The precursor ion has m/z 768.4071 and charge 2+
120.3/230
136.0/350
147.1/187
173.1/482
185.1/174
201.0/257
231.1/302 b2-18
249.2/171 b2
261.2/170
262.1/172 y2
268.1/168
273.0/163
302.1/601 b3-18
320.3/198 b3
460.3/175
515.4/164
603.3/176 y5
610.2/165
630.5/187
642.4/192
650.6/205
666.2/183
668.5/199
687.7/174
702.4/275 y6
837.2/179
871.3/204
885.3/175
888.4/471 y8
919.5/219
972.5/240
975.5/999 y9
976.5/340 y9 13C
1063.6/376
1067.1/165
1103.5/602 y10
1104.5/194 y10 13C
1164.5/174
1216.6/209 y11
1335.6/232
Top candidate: FTALQSGEVDILSR
Match confidence: almost certain
Lower-ranked matches: none in contention
Matched intensity: 45%; Cleavages seen: 8 of 13; Stretches of unproven order: F1-T2, G7-E8, D10-L12, S13-R14

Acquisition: Digestion protease: trypsin. Fragmentation: HCD; instrument: Orbitrap Fusion. Expect fragment mass errors of up to 0.5 m/z.